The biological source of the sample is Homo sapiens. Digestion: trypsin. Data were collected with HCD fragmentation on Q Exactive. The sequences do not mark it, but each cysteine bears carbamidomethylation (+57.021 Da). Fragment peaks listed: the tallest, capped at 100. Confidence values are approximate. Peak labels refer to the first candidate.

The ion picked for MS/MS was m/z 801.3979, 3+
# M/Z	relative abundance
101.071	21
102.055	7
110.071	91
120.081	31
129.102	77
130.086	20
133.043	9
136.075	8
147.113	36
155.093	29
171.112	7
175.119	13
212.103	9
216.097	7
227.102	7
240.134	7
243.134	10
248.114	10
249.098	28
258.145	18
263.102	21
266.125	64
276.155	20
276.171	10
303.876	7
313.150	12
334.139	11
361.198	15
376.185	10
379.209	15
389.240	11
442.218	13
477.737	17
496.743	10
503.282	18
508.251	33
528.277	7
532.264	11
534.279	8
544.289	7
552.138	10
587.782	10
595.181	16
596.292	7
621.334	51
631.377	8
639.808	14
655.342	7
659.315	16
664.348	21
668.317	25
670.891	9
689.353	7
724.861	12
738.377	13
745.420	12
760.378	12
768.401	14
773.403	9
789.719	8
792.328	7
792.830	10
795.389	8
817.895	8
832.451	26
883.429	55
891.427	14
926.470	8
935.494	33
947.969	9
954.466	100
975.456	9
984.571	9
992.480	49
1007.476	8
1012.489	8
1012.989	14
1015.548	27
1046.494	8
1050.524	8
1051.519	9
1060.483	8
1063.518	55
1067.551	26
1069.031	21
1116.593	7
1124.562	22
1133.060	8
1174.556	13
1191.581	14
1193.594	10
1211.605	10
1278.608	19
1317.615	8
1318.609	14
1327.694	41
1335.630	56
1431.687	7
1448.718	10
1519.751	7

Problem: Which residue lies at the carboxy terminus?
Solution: K (lysine).

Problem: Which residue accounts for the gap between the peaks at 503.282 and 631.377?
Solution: Difference 128.095, in line with lysine (K) (residue mass 128.095).

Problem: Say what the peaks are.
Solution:
b8	954.466
immonium H	110.071
y1-H2O	129.102
b2	266.125
y12	1335.630
y9	1063.518
b7	883.429
b5	621.334
y8	992.480
y1	147.113
b4	508.251
immonium F	120.081
b2-NH3	249.098
y7	832.451
b9	1067.551
y12++	668.317
b10	1124.562
immonium Q	101.071
y19++	1069.031
internal FD	263.102
y1-NH3	130.086
y2	276.155
y11	1278.608
y2-H2O	258.145
y4	503.282
b8++	477.737
y12-H2O++	659.315
b3-H2O	361.198
b3	379.209
y11++	639.808
y18++ M+1	1012.989
y12-NH3	1318.609
b6	768.401
y10	1191.581
y16++	891.427
y10-NH3	1174.556
b7++	442.218
y6	745.420
y13++	724.861
y14++	760.378
y9++	532.264
y3	389.240
internal FDA	334.139
b11-H2O	1193.594
internal IFD	376.185
b2-H2O	248.114
internal LE	243.134
y13	1448.718
y8++	496.743
b11	1211.605
y10-NH3++	587.782
b9-NH3 M+1	1051.519
y17++	947.969
y8-NH3	975.456
immonium C(cam)	133.043
y15++	817.895
y18++	1012.489
y12-H2O	1317.615
b9++	534.279
b18++	1007.476
p-H2O+++	795.389
y20++	1133.060
a8	926.470
y9-NH3	1046.494
b9-NH3	1050.524
y5	631.377
y13-NH3	1431.687
internal LG	171.112
y10++	596.292
immonium E	102.055
internal SQ	216.097
y14	1519.751

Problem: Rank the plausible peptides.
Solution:
* HQLEIFDALGSQACSNKNLEK (99%)